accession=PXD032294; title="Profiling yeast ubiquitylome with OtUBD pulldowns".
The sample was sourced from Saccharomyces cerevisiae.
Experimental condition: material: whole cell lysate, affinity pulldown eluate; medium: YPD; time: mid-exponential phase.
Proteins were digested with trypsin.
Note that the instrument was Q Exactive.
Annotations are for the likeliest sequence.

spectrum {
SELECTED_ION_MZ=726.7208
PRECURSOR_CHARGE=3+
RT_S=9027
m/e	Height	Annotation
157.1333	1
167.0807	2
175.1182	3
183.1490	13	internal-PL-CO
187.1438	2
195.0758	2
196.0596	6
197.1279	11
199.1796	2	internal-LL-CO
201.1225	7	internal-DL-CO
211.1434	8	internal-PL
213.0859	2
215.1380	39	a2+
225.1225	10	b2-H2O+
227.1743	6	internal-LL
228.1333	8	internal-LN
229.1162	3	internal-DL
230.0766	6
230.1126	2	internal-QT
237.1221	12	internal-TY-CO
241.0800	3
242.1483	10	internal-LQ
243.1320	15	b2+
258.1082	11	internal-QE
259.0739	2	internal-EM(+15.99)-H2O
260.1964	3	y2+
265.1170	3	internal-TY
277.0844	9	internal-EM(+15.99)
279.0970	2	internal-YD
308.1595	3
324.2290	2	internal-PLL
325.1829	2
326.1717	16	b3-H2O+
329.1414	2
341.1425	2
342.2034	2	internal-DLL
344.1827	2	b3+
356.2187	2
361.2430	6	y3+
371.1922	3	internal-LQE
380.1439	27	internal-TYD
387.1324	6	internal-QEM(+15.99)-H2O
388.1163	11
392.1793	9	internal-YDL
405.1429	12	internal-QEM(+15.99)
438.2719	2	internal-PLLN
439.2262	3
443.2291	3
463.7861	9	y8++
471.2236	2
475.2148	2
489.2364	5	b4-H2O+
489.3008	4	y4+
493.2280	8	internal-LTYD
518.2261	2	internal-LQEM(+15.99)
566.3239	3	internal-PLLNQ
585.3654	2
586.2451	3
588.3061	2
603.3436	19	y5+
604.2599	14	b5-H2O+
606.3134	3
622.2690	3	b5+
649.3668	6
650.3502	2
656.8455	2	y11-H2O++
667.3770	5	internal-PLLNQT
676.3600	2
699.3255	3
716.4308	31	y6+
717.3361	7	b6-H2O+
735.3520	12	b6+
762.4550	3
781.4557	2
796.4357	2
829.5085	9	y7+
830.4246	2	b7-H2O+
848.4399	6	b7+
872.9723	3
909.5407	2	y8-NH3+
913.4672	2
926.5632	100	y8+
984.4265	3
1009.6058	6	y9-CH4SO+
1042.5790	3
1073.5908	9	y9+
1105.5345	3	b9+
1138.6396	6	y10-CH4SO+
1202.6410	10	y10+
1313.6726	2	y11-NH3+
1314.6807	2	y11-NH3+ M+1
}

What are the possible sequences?
1. ELTYDLLQEM(+15.99)PLLNQTIK: probable

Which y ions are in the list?
y2, y3, y4, y5, y6, y7, y8, y9 and y10.

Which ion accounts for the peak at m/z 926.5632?
The ion at m/z 926.5632 is y8+, corresponding to the last 8 residues (PLLNQTIK), charge 1+.

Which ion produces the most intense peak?
m/z 926.5632 represents y8+, namely the last 8 residues (PLLNQTIK), charge 1+.